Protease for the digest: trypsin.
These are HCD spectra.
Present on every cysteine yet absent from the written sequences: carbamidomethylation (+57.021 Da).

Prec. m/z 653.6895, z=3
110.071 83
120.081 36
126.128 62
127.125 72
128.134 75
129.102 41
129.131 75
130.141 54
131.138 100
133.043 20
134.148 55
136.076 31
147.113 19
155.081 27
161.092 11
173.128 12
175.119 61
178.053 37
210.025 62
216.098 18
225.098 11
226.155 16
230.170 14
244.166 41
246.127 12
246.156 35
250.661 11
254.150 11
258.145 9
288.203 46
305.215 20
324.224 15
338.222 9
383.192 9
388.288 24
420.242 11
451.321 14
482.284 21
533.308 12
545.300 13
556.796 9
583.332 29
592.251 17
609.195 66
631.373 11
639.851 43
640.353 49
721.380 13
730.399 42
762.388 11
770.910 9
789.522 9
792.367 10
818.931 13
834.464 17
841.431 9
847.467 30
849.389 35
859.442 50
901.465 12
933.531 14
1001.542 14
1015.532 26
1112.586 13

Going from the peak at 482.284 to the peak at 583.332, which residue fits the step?
The separation is 101.048, consistent with threonine (T) at residue mass 101.048.

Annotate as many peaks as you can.
110.071 [imm. H]; 120.081 [imm. F]; 136.076 [imm. Y]; 175.119 [y1]; 216.098 [b3]; 254.150 [int PGV]; 383.192 [int PGVE]; 482.284 [y4]; 556.796 [y10²⁺]; 583.332 [y5]; 730.399 [y6]; 841.431 [y7-H2O]; 847.467 [b9]; 859.442 [y7]; 1001.542 [b11]; 1015.532 [y9]; 1112.586 [y10]

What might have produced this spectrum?
* SGAVKIYGAPGVEFTGLHR 99%